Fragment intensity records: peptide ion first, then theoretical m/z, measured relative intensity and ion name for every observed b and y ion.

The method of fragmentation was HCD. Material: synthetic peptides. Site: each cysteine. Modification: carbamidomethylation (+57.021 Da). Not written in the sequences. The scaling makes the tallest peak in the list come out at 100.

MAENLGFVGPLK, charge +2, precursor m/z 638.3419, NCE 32
<peaks>
(147.1128; 25) [y1]
(203.0849; 53) [b2]
(260.1969; 9) [y2]
(332.1275; 18) [b3]
(357.2496; 25) [y3]
(414.2711; 67) [y4]
(446.1704; 10) [b4]
(513.3395; 28) [y5]
(559.2545; 8) [b5]
(616.2759; 1) [b6]
(660.4079; 20) [y6]
(717.4294; 100) [y7]
(830.5134; 100) [y8]
(944.5564; 47) [y9]
(1073.5990; 27) [y10]
(1144.6361; 17) [y11]
</peaks>

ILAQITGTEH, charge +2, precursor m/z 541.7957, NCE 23
<peaks>
(156.0768; 4) [y1]
(227.1754; 50) [b2]
(285.1194; 1) [y2]
(298.2125; 12) [b3]
(386.1670; 2) [y3]
(393.1931; 4) [y7 2+]
(426.2711; 15) [b4]
(428.7116; 14) [y8 2+]
(443.1885; 12) [y4]
(485.2536; 8) [y9 2+]
(539.3552; 10) [b5]
(544.2361; 36) [y5]
(640.4028; 3) [b6]
(657.3203; 32) [y6]
(785.3788; 20) [y7]
(856.4159; 100) [y8]
(969.5000; 11) [y9]
</peaks>

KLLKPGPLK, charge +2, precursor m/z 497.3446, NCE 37
<peaks>
(147.1128; 16) [y1]
(242.1863; 12) [b2]
(260.1969; 7) [y2]
(355.2704; 6) [b3]
(357.2496; 11) [y3]
(414.2711; 12) [y4]
(433.2971; 2) [y8 2+]
(483.3653; 4) [b4]
(511.3239; 100) [y5]
(637.4396; 2) [b6]
(639.4188; 18) [y6]
(734.4923; 2) [b7]
(752.5029; 27) [y7]
(847.5764; 4) [b8]
(865.5870; 24) [y8]
</peaks>